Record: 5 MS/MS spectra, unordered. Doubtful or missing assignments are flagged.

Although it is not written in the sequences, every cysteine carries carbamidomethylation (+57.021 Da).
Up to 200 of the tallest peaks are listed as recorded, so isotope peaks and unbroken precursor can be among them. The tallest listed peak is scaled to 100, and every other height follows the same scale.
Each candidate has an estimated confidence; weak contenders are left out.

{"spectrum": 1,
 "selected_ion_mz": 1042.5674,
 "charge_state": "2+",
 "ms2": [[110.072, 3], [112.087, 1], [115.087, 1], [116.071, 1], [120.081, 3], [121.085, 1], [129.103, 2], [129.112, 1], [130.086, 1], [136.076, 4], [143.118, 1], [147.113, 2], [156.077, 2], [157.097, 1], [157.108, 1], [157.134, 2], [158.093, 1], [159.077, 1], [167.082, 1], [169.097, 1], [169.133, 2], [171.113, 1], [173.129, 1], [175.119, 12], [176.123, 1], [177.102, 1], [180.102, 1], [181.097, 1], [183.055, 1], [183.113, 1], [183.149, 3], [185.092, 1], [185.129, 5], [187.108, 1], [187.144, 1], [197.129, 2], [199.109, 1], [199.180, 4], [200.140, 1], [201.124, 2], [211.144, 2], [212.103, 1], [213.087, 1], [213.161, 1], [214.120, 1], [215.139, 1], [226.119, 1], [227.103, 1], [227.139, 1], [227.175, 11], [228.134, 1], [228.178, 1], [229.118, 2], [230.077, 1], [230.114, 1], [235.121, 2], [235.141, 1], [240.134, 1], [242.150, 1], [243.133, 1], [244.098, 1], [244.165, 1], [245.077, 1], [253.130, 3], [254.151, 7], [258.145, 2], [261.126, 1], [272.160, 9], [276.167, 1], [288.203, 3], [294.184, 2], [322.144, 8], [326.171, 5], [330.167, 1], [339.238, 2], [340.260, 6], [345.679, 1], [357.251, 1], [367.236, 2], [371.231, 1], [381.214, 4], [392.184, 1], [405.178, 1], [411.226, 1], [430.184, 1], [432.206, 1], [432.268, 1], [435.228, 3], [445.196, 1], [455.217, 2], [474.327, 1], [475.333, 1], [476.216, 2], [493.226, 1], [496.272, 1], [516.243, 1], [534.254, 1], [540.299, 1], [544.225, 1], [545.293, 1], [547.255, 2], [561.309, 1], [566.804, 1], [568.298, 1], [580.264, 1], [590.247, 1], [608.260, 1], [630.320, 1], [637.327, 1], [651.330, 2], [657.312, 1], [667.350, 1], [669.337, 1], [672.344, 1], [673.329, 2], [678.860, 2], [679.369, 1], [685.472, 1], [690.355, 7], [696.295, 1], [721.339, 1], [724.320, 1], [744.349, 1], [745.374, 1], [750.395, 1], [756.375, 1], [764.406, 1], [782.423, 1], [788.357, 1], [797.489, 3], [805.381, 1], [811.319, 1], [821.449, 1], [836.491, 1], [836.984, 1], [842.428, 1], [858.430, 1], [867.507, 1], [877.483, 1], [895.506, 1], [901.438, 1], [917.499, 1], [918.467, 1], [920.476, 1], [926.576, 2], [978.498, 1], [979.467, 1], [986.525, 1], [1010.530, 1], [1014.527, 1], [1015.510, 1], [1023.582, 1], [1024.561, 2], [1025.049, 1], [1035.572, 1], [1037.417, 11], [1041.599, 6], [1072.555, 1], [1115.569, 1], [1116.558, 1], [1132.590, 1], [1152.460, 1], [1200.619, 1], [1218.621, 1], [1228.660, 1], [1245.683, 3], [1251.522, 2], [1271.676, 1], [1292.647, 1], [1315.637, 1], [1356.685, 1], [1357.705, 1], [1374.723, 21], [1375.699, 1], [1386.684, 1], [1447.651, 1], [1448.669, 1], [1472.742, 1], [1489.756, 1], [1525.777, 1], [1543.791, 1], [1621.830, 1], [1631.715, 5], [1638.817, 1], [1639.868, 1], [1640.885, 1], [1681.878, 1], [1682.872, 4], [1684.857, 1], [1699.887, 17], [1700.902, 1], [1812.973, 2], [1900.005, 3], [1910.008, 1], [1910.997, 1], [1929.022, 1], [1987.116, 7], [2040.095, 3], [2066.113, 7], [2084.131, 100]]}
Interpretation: LASLPLDELTLIDEETRR (99%)
Labelled peaks: 175.119 y(1); 432.268 y(3); 561.309 y(4); 690.355 y(5); 805.381 y(6); 918.467 y(7); 1132.590 y(9); 566.804 y(9) 2+; 1245.683 y(10); 1374.723 y(11); 1489.756 y(12); 745.374 y(12) 2+; 1699.887 y(14); 1812.973 y(15); 1900.005 y(16); 185.129 b(2); 272.160 b(3); 1910.008 b(17); 157.108 y(1)-H2O; 158.093 y(1)-NH3; 672.344 y(5)-H2O; 673.329 y(5)-NH3; 788.357 y(6)-NH3; 901.438 y(7)-NH3; 1014.527 y(8)-NH3; 1115.569 y(9)-NH3; 1228.660 y(10)-NH3; 1357.705 y(11)-NH3; 678.860 y(11)-H2O 2+; 1681.878 y(14)-H2O; 1682.872 y(14)-NH3; 254.151 b(3)-H2O; 367.236 b(4)-H2O; 821.449 b(8)-H2O; 1035.572 b(10)-H2O; 157.134 a(2); 244.165 a(3); 2084.131 precursor; 326.171 int(PLD); 455.217 int(PLDE); 516.243 int(EETR); 568.298 int(PLDEL); 112.087 immonium R-NH3; 176.123 y(1) 13C; 1700.902 y(14) 13C; 1910.997 b(17) 13C

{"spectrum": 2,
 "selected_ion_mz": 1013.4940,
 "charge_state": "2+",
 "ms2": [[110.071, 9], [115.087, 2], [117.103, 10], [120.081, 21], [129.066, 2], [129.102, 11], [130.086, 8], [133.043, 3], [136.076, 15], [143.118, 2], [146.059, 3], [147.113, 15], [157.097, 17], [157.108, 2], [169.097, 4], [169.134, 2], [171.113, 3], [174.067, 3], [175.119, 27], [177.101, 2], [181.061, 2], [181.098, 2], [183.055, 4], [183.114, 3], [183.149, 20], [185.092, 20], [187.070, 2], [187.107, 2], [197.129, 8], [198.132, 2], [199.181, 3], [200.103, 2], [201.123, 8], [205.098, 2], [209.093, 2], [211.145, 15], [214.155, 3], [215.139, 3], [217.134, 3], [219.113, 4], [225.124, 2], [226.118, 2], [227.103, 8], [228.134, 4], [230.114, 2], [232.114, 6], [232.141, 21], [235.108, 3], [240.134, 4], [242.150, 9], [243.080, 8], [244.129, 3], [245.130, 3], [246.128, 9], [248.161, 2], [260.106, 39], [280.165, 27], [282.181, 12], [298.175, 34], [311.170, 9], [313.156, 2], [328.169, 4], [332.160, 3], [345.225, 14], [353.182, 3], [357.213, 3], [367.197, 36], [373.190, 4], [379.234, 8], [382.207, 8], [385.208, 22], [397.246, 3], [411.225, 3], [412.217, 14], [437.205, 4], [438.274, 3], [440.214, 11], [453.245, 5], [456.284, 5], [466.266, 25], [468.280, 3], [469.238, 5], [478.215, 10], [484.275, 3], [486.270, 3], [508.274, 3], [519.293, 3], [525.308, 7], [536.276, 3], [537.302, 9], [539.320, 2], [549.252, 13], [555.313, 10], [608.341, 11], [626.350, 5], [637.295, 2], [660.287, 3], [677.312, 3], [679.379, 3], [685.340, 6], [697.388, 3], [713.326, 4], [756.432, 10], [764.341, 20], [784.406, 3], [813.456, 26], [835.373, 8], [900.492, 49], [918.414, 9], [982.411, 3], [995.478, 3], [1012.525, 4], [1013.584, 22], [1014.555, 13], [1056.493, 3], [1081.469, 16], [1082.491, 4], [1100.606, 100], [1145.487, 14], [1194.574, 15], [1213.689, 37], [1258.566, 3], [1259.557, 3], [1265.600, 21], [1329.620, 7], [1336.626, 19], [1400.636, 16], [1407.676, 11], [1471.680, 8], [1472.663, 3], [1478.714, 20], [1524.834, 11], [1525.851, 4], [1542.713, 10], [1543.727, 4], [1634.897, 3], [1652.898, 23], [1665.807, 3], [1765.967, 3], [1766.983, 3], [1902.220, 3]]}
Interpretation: SPISVAAAAIYM[Oxidation]ASQASEDK (99%)
Labelled peaks: 147.113 y(1); 478.215 y(4); 549.252 y(5); 677.312 y(6); 764.341 y(7); 835.373 y(8); 982.411 y(9); 1145.487 y(10); 1258.566 y(11); 1400.636 y(13); 1471.680 y(14); 1542.713 y(15); 185.092 b(2); 298.175 b(3); 385.208 b(4); 484.275 b(5); 555.313 b(6); 626.350 b(7); 697.388 b(8); 129.102 y(1)-H2O; 130.086 y(1)-NH3; 244.129 y(2)-H2O; 660.287 y(6)-NH3; 918.414 y(9)-CH4SO; 1265.600 y(12)-CH4SO; 1407.676 y(14)-CH4SO; 1478.714 y(15)-CH4SO; 280.165 b(3)-H2O; 367.197 b(4)-H2O; 466.266 b(5)-H2O; 537.302 b(6)-H2O; 608.341 b(7)-H2O; 679.379 b(8)-H2O; 157.097 a(2); 357.213 a(4); 456.284 a(5); 242.150 int(VAA); 397.246 int(PISV); 468.280 int(PISVA); 539.320 int(PISVAA); 136.076 immonium Y; 1543.727 y(15) 13C

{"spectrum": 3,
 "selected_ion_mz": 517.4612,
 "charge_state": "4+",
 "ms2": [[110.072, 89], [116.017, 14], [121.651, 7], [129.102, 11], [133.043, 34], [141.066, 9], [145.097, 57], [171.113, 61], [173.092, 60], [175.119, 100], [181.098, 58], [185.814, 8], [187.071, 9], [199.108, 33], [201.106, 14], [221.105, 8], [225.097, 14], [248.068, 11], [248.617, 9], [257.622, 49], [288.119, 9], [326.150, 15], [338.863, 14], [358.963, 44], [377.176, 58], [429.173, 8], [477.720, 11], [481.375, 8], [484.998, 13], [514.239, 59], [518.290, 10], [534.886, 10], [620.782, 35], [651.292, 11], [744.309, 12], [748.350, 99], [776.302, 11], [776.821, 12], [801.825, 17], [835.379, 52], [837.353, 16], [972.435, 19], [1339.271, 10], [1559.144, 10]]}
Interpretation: MPTADSCANM[Oxidation]HSPHHSDR (45%); else M[Oxidation]PTADSCANMHSPHHSDR (40%)
Positional isomers that this scan does not fully resolve.
Labelled peaks (top candidate): 175.119 y(1); 377.176 y(3); 514.239 y(4); 257.622 y(4) 2+; 651.292 y(5); 326.150 y(5) 2+; 748.350 y(6); 835.379 y(7); 972.435 y(8); 776.302 y(13) 2+; 248.617 y(4)-H2O 2+; 477.720 y(8)-H2O 2+; 744.309 y(13)-CH4SO 2+; 201.106 a(2); 145.097 int(TA-CO); 171.113 int(PT-CO); 173.092 int(TA); 181.098 int(PT-H2O); 187.071 int(AD); 199.108 int(PT); 225.097 int(HS); 248.068 int(SC); 288.119 int(TAD); 110.072 immonium H; 133.043 immonium C(cam)

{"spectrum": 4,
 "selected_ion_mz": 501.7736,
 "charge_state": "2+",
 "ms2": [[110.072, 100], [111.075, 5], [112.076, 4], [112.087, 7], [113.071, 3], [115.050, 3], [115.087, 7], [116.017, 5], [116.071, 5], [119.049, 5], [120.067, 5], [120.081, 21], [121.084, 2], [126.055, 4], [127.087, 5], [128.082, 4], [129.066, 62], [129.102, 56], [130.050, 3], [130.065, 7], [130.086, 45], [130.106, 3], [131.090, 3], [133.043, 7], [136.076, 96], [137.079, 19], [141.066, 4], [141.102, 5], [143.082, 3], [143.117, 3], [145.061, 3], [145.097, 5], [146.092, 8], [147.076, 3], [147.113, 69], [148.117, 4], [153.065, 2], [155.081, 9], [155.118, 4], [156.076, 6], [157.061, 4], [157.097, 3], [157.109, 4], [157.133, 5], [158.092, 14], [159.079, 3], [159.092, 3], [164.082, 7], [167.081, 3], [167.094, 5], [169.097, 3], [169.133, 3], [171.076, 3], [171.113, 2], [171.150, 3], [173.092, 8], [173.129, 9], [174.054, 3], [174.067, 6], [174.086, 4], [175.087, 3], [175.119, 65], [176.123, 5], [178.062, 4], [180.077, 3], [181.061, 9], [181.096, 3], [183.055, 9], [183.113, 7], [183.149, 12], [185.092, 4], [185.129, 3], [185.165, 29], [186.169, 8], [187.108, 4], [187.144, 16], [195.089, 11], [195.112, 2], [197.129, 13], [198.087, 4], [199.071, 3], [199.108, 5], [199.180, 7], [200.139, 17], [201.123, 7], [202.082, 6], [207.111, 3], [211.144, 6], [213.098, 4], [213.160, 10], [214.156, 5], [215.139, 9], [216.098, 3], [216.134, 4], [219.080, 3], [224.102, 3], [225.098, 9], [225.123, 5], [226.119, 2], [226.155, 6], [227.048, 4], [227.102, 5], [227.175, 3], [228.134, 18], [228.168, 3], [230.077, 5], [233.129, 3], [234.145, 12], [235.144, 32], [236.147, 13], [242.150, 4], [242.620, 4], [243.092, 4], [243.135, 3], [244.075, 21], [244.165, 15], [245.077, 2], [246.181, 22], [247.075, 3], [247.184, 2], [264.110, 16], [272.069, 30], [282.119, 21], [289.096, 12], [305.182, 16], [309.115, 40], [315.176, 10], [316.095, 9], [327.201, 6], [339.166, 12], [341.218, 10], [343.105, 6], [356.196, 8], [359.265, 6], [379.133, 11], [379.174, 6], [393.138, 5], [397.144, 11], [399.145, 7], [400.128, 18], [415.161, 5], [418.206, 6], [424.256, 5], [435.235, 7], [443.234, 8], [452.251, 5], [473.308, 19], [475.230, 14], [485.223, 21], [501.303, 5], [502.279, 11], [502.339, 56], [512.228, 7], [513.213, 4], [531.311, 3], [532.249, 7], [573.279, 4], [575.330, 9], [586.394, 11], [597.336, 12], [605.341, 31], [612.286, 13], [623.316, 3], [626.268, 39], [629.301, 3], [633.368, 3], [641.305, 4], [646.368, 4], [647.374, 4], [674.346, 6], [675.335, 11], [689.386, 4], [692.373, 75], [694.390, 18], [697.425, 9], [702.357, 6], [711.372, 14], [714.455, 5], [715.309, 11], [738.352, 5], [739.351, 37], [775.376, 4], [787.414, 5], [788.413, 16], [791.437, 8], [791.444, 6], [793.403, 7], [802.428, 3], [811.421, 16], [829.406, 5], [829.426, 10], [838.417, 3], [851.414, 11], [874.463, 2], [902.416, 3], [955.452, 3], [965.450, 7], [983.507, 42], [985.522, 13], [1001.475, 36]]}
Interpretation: QCQINLVK (99%)
Labelled peaks: 147.113 y(1); 246.181 y(2); 359.265 y(3); 473.308 y(4); 586.394 y(5); 714.455 y(6); 289.096 b(2); 129.102 y(1)-H2O; 130.086 y(1)-NH3; 228.168 y(2)-H2O; 697.425 y(6)-NH3; 272.069 b(2)-NH3; 399.145 b(3)-H2O; 400.128 b(3)-NH3; 512.228 b(4)-H2O; 513.213 b(4)-NH3; 626.268 b(5)-H2O; 739.351 b(6)-H2O; 838.417 b(7)-H2O; 133.043 immonium C(cam); 131.090 y(1)-NH3 13C; 148.117 y(1) 13C; 247.184 y(2) 13C

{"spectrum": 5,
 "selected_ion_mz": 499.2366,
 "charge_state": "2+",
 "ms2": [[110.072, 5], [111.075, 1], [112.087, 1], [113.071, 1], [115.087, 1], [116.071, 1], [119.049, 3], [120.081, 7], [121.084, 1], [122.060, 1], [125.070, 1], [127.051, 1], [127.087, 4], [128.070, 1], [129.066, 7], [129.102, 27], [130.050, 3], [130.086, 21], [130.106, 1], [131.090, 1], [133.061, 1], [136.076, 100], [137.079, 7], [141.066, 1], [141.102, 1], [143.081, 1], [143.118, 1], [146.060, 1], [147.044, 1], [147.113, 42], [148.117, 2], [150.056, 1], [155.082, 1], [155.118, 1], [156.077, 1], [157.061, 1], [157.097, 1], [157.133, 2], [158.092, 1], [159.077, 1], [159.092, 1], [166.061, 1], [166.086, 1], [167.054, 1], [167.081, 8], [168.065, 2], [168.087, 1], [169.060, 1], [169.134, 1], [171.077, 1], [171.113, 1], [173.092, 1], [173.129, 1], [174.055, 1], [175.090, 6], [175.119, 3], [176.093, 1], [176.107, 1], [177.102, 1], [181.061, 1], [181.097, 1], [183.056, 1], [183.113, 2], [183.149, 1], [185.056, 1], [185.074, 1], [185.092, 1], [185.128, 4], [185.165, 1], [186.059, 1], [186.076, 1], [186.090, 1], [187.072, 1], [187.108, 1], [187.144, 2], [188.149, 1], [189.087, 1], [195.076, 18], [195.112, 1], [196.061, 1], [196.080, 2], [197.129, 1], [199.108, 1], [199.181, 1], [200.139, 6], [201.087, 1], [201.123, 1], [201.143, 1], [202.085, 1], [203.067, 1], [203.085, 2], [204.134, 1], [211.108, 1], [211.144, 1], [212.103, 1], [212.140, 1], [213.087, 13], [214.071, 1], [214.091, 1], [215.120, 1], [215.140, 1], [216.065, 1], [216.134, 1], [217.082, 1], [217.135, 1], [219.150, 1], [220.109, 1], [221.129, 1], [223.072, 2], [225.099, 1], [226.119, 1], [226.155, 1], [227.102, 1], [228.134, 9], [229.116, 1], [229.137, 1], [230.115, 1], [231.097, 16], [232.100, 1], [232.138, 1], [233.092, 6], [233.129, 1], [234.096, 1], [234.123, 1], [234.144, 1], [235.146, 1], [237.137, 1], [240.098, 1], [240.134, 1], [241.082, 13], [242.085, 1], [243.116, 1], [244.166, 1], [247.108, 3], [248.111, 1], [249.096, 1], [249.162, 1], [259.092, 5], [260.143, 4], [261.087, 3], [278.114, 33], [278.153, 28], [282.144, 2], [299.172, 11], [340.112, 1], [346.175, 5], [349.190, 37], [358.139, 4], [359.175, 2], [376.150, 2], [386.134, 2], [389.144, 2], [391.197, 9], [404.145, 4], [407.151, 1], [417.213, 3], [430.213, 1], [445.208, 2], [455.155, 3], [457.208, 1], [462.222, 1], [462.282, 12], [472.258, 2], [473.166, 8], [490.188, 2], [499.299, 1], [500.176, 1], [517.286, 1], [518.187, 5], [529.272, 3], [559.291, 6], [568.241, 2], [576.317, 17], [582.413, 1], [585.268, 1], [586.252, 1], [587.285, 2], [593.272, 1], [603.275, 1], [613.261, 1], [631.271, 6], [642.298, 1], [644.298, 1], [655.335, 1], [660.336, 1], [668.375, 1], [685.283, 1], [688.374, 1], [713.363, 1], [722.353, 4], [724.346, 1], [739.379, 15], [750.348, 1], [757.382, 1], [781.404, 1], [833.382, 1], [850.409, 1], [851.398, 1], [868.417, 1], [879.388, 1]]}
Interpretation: EEYNIAMK (99%)
Labelled peaks: 147.113 y(1); 278.153 y(2); 349.190 y(3); 576.317 y(5); 739.379 y(6); 868.417 y(7); 259.092 b(2); 129.102 y(1)-H2O; 130.086 y(1)-NH3; 260.143 y(2)-H2O; 559.291 y(5)-NH3; 722.353 y(6)-NH3; 850.409 y(7)-H2O; 851.398 y(7)-NH3; 241.082 b(2)-H2O; 404.145 b(3)-H2O; 518.187 b(4)-H2O; 631.271 b(5)-H2O; 231.097 a(2); 157.133 int(IA-CO); 175.090 int(AM-CO); 185.128 int(IA); 200.139 int(NI-CO); 203.085 int(AM); 228.134 int(NI); 278.114 int(YN); 299.172 int(NIA); 391.197 int(YNI); 430.213 int(NIAM); 136.076 immonium Y; 130.106 y(1)-H2O 13C; 131.090 y(1)-NH3 13C; 137.079 immonium Y 13C; 148.117 y(1) 13C; 176.093 int(AM-CO) 13C; 201.143 int(NI-CO) 13C; 229.137 int(NI) 13C; 232.100 a(2) 13C; 242.085 b(2)-H2O 13C

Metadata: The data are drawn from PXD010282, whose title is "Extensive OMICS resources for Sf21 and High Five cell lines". The study's record names Spodoptera frugiperda and Trichoplusia ni. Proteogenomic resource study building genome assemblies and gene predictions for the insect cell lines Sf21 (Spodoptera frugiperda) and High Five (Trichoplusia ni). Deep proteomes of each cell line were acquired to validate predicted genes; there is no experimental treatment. The peptides come from proteins digested with trypsin. Fragment peaks have been charge-reduced to 1+ wherever their charge could be determined.